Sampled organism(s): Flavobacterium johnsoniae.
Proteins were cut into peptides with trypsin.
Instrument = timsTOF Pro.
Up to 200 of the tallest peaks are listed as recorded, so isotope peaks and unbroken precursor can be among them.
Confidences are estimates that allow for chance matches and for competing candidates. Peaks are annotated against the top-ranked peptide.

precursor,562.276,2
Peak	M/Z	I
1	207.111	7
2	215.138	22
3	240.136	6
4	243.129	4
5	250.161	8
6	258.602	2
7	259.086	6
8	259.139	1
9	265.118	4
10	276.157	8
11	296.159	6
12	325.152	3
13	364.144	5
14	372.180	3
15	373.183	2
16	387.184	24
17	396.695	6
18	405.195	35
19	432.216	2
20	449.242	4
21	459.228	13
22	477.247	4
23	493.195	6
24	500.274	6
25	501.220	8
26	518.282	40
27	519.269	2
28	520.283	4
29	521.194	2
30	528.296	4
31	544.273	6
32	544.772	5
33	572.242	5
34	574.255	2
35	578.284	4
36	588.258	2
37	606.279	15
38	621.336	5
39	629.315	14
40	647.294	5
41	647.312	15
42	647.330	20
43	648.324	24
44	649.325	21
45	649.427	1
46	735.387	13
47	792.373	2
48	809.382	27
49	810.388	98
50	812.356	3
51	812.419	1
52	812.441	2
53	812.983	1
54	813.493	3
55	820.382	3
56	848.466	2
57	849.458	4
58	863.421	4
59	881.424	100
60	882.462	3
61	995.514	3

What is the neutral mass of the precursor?
First m/z − 1.00728, then × 2: 1122.537 Da.

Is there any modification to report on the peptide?
Nope.

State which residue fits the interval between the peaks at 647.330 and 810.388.
For a gap of 163.058, the match is tyrosine (Y), with residue mass 163.063.

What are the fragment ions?
276.157 → y2 +EK
405.195 → y3 +E
518.282 → y4 +L
647.330 → y5 +E
810.388 → y6 +Y
881.424 → y7 +A
606.279 → b5
387.184 → y3-H2O
500.274 → y4-H2O
629.315 → y5-H2O
792.373 → y6-H2O
396.695 → y6-H2O^2
863.421 → y7-H2O
432.216 → y7-H2O^2
296.159 → b3-H2O
459.228 → b4-H2O
588.258 → b5-H2O
215.138 → a2
578.284 → a5
501.220 → internal ELEE

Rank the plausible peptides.
#1 ELAYELEEK (prob. 0.99)